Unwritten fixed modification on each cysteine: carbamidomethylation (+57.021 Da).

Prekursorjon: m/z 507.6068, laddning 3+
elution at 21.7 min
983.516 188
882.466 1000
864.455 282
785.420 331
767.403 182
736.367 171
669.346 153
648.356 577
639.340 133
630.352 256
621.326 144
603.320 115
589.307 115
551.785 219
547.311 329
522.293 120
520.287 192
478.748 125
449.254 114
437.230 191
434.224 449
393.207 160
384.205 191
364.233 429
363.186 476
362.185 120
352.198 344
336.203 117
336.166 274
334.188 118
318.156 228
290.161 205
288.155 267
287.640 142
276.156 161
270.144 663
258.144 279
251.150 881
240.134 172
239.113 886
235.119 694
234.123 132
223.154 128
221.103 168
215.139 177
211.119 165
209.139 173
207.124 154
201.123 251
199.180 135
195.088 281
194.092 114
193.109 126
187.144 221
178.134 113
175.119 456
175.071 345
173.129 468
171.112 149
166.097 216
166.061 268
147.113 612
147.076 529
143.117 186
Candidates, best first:
* SSLLHTPHTLASEK, 99%
Formula: C66H109N19O22; Mass error: -0.6 ppm; Matched intensity: 78%; Protein: 5-methyltetrahydropteroyltriglutamate--homocysteine S-methyltransferase (MMYC01_210175, A0A175VRB1); Location: 331-344; Taxon: Madurella mycetomatis
What each peak is:
mz,ion
147.08,a2
147.11,y1
173.13,int. SL-CO
175.07,b2
187.14,int. TL-CO
201.12,int. SL
207.12,int. PH-CO
211.12,int. HT-CO
215.14,int. TL
221.10,int. HT-H2O
223.15,int. LH-CO
235.12,int. PH
239.11,int. HT
251.15,int. LH
258.14,y2-H2O
270.14,b3-H2O
276.16,y2
288.16,b3
318.16,int. HTP-H2O
334.19,int. LHT-H2O
336.17,int. HTP
352.20,int. LHT
363.19,y3
364.23,int. LLH
384.21,y7-H2O++
393.21,y7++
434.22,y4
437.23,b8++
478.75,b9-H2O++
520.29,b5-H2O
547.31,y5
551.79,y10-H2O++
621.33,b6-H2O
630.35,y6-H2O
639.34,b6
648.36,y6
767.40,y7-H2O
785.42,y7
864.46,y8-H2O
882.47,y8
983.52,y9

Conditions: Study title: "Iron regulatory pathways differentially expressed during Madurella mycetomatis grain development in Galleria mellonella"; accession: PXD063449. Organism: Madurella mycetomatis. Mycelia grown 7 days in iron-deplete medium, ground in liquid nitrogen, SDS lysis, FASP tryptic digest; 250 ng peptides on Dionex RSLCnano with Q Exactive, 2 h 13 min gradient, Top15 DDA; Proteome Discoverer search. The sample: strain: MM55; material: mycelia; treatment: iron limitation; time: 7 days; medium: iron-deplete yeast nitrogen base with glucose and glutamine, pH 6.5; extract: SDS lysate, FASP tryptic digest. enzyme=trypsin. Measured on Q Exactive (HCD).